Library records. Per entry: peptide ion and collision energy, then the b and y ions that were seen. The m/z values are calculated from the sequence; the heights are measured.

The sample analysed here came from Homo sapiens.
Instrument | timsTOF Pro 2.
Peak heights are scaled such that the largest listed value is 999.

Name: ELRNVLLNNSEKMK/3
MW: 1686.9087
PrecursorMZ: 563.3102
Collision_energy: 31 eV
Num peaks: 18
257.14 380 b4²⁺
368.69 549 y6²⁺
399.24 298 b3
482.25 526 y8²⁺
513.28 590 b4
535.29 409 y4
538.79 614 y9²⁺
577.32 292 b10²⁺
612.35 999 b5
622.32 561 y5
723.40 736 y12²⁺
725.43 573 b6
736.37 391 y6
771.41 508 b13²⁺
838.51 391 b7
850.41 683 y7
952.56 619 b8
963.49 514 y8

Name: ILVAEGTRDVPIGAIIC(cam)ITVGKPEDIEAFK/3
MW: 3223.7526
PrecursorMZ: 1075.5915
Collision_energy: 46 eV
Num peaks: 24
365.22 690 y3
607.34 393 y5
661.38 819 b13²⁺
667.35 638 y12²⁺
684.39 316 b7
722.37 516 y6
753.44 728 b15²⁺
803.91 999 y14²⁺
809.98 548 b16²⁺
860.45 586 y15²⁺
890.00 735 b17²⁺
948.47 419 y8
952.51 445 y17²⁺
1054.59 458 b10
1075.11 458 b21²⁺
1076.56 902 y9
1086.09 509 y20²⁺
1133.58 586 y10
1135.63 239 y21²⁺
1139.15 425 b22²⁺
1264.73 374 b12
1366.26 599 b26²⁺
1505.87 271 b15
1606.81 425 y14

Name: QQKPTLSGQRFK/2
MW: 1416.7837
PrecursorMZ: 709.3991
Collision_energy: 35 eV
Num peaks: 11
257.12 601 b2
294.18 391 y2
385.22 869 b3
635.36 304 y5
696.40 500 b6
722.39 934 y6
835.48 869 y7
936.53 348 y8
1033.58 999 y9
1124.62 290 b10
1161.67 992 y10

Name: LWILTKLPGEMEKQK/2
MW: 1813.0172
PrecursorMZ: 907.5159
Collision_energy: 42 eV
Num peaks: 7
849.41 663 y7
868.57 999 b7
946.47 230 y8
965.62 749 b8
1059.55 202 y9
1288.69 451 y11
1411.77 375 b12

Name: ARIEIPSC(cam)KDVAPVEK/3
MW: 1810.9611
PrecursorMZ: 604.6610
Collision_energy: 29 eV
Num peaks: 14
470.27 533 b4
523.27 725 y9²⁺
528.29 674 b9²⁺
543.31 740 y5
583.36 666 b5
585.80 725 b10²⁺
615.31 629 y11²⁺
635.33 999 b11²⁺
642.38 466 y6
670.85 592 b12²⁺
736.38 629 y13²⁺
757.41 74 y7
767.44 548 b7
885.50 718 y8

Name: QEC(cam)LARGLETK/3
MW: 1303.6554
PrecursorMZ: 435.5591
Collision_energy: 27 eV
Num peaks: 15
248.16 486 y2
352.21 490 y6²⁺
377.20 564 y3
387.73 680 y7²⁺
418.14 490 b3
444.27 194 y8²⁺
524.28 999 y9²⁺
579.78 518 b10²⁺
588.81 527 y10²⁺
703.41 217 y6
774.45 120 y7
815.38 245 b7
887.53 412 y8
928.47 245 b8
1047.56 222 y9

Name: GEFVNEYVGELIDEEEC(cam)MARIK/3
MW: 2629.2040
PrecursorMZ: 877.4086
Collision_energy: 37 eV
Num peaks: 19
334.14 680 b3
433.21 266 b4
518.75 755 y8²⁺
547.25 361 b5
583.27 457 y9²⁺
640.78 733 y10²⁺
676.29 298 b6
753.87 696 y12²⁺
839.36 48 b7
846.90 914 y14²⁺
896.43 659 y15²⁺
907.45 372 y7
938.43 489 b8
977.97 882 y16²⁺
1036.49 181 y8
1042.49 563 y17²⁺
1099.51 999 y18²⁺
1149.04 484 y19²⁺
1222.58 537 y20²⁺

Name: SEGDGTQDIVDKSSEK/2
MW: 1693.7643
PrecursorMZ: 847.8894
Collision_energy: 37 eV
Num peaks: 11
450.22 485 y4
547.20 415 b6
578.31 999 y5
675.26 473 b7
693.34 333 y6
792.41 356 y7
903.37 456 b9
1148.58 520 y10
1306.65 64 y12
1332.59 310 b13
1548.67 280 b15

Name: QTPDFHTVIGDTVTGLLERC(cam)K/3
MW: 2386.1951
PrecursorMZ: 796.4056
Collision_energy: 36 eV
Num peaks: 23
414.19 299 b7²⁺
463.24 611 y3
488.77 999 y8²⁺
588.82 668 y10²⁺
592.29 535 y4
674.85 643 y12²⁺
705.37 884 y5
726.32 573 b6
731.39 496 y13²⁺
780.92 490 y14²⁺
785.38 465 b15²⁺
818.46 853 y6
831.45 782 y15²⁺
875.48 484 y7
898.46 541 b17²⁺
899.98 331 y16²⁺
962.99 738 b18²⁺
976.52 566 y8
1079.55 573 y19²⁺
1096.54 547 b10
1121.05 509 b20²⁺
1130.08 401 y20²⁺
1348.69 267 y12